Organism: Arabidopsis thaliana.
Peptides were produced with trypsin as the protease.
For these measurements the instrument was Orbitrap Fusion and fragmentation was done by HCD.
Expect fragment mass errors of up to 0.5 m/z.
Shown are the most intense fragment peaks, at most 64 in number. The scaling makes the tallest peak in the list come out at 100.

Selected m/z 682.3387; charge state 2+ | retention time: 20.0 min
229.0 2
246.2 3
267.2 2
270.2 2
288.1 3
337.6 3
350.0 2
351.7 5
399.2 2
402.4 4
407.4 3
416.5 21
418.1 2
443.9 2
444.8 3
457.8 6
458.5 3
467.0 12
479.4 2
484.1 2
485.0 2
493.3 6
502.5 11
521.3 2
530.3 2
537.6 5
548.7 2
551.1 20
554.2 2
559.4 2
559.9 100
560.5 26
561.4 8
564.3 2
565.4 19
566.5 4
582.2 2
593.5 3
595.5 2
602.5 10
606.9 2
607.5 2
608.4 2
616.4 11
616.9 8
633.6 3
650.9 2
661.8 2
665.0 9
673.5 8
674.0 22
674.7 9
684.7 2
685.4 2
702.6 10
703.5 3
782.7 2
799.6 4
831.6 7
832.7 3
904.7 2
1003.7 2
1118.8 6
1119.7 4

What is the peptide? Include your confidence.
RLTGHHETADIN
Certainty: very strong

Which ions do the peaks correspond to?
y2	246.2
b7++	416.5
b8++	467.0
b9++	502.5
a5	537.6
b10-H2O++	551.1
b10++	559.9
b5	565.4
b5 isotope	566.5
b11++	616.4
parent-H2O++	673.5
b6	702.6
b6 isotope	703.5
y7	799.6
b7	831.6
b7 isotope	832.7
a8	904.7
b10	1118.8
b10 isotope	1119.7

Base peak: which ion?
At m/z 559.9 the ion is b10++, which denotes the first 10 residues (RLTGHHETAD), charge 2+.

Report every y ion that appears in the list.
y2 and y7.

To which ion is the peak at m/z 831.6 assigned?
The signal at m/z 831.6 is annotated b7: the first 7 residues (RLTGHHE), charge 1+.

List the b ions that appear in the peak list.
b5, b6, b7, b8, b9, b10 and b11.